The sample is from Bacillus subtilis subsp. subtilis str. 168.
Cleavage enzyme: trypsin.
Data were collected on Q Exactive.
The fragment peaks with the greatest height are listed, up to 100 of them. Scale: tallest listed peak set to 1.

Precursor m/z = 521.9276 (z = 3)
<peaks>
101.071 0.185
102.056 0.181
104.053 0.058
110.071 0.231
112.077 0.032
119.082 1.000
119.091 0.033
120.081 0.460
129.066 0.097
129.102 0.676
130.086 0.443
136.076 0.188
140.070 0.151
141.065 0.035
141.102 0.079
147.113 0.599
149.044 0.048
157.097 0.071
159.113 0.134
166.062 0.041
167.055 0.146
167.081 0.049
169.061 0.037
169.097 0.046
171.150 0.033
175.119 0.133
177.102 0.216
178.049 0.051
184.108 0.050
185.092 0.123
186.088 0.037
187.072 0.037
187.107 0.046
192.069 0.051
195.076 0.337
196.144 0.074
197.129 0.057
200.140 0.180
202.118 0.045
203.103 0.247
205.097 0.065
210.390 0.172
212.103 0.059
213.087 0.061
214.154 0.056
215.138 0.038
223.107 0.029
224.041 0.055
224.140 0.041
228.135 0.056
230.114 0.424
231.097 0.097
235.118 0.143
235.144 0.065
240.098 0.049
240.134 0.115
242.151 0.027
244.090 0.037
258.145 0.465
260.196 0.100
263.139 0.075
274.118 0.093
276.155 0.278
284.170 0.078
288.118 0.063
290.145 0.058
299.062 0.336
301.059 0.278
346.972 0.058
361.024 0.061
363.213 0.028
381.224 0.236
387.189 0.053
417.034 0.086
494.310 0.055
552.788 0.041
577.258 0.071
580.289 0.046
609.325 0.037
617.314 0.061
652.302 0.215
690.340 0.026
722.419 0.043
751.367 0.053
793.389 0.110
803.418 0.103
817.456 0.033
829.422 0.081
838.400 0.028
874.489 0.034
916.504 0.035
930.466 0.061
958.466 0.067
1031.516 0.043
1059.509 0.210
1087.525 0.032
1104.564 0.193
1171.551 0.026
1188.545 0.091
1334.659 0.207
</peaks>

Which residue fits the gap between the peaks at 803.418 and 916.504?
For a gap of 113.086, the match is leucine or isoleucine (L/I), with residue mass 113.084.

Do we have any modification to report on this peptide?
No, there is none to report.

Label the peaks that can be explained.
101.071 (imm Q), 102.056 (imm E), 104.053 (imm M), 129.102 (y1-18), 130.086 (y1-17), 147.113 (y1), 202.118 (a2), 203.103 (y3^2), 212.103 (b2-18), 213.087 (b2-17), 230.114 (b2), 258.145 (y2-18), 276.155 (y2), 288.118 (int. TEG), 387.189 (y3-18), 552.788 (y9^2), 580.289 (b10^2), 617.314 (y10^2), 803.418 (y6), 916.504 (y7), 1087.525 (y9-17), 1104.564 (y9), 1334.659 (y11)

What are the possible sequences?
TQTEGMLRELEEK (0.99)